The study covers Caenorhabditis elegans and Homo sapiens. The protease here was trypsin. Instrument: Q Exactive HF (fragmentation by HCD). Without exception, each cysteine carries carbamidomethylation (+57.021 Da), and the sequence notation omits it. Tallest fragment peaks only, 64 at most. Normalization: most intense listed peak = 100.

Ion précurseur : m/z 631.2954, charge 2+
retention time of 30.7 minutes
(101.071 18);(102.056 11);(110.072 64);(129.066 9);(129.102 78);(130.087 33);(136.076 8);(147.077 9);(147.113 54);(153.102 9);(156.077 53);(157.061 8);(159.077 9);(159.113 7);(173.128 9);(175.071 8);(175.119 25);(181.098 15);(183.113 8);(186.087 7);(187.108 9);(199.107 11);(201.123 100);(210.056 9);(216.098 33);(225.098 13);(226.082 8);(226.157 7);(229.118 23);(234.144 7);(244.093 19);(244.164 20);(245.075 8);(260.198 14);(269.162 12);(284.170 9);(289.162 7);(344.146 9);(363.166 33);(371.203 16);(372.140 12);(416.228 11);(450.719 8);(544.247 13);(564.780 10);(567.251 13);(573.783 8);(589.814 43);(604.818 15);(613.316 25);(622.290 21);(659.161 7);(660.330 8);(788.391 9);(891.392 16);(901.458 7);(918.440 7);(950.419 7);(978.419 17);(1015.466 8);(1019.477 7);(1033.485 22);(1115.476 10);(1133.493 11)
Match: DIDEFRDSHK, 99%
PTMs: none | Formula: C53H80N16O20 | Theoretical neutral mass: 1260.5735 Da | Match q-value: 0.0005 | From protein: Transmembrane protein (tag-280, Q9U3J2) | Protein's organism: Caenorhabditis elegans | Order taken from the database: E4-D7
Identified fragments:
147.11,y1
284.17,y2
371.20,y3
918.44,y7
1033.49,y8
573.78,y9^2
229.12,b2
344.15,b3
891.39,b7
978.42,b8
1115.48,b9
129.10,y1-H2O
130.09,y1-NH3
450.72,y7-H2O^2
1015.47,y8-H2O
564.78,y9-H2O^2
201.12,a2
950.42,a8
622.29,parent-H2O^2
102.06,imm E
110.07,imm H